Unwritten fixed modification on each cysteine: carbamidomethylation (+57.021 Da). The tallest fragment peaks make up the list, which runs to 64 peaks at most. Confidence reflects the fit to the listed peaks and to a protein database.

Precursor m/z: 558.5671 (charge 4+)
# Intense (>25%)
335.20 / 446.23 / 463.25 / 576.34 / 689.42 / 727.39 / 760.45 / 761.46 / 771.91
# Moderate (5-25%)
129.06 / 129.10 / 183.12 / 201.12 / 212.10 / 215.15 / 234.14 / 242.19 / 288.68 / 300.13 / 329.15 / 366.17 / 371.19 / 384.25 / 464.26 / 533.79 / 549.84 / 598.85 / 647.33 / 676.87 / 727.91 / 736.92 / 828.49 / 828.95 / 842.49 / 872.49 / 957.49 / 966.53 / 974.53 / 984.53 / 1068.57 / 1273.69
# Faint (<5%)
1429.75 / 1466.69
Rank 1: KIEELNKEVISSTALIQTSK
Chance of being right: 99%
PTMs: none | Calculated monoisotopic mass: 2230.2420 Da | Share of listed intensity explained: 59% | Bonds covered: 10 of 19 | Observed mass: 2230.239 Da | Stretches of unproven order: K1-I2, E3-N6, K7-E8, V9-I10, S11-T13, S19-K20
What each peak is: int. IS = 201.12 | y2 = 234.14 | b2 = 242.19 | y3 = 335.20 | y4-NH3 = 446.23 | y4 = 463.25 | b9-NH3++ = 533.79 | y5 = 576.34 | b10++ = 598.85 | b12-H2O++ = 676.87 | y6 = 689.42 | b6 = 727.39 | y7 = 760.45 | b14++ = 771.91 | b8-H2O = 966.53 | b8 = 984.53

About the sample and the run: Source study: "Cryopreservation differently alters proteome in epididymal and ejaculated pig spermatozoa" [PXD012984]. The sample originates from Sus scrofa domesticus. The peptides result from digestion with trypsin. Tandem mass spectra were obtained on TripleTOF 5600.